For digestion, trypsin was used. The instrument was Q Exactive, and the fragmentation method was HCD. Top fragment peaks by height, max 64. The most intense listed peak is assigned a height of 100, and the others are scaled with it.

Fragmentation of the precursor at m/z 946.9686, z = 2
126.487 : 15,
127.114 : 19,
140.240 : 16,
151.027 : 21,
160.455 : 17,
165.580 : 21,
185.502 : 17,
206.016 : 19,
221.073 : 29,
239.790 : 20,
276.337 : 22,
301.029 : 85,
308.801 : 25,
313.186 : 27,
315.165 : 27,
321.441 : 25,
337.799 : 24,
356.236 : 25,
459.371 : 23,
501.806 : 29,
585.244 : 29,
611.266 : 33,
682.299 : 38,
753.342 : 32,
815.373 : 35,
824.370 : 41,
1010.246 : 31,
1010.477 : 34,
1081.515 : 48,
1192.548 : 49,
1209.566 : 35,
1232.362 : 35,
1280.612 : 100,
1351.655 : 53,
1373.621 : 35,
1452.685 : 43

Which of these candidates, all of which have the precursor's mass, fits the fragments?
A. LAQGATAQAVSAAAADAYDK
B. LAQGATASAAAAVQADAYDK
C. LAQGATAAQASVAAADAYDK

Choose C, LAQGATAAQASVAAADAYDK. Per candidate, the matched b and y ions number 9 for A, 6 for B and 11 for C.

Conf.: confident
Annotation:
m/z 611.266: y5+
m/z 682.299: y6+
m/z 753.342: y7+
m/z 824.370: y8+
m/z 1010.477: y10+
m/z 1081.515: y11+
m/z 1209.566: y12+
m/z 1280.612: y13+
m/z 1351.655: y14+
m/z 1452.685: y15+
m/z 313.186: b3+
m/z 1192.548: y12-NH3+
m/z 315.165: int ATAA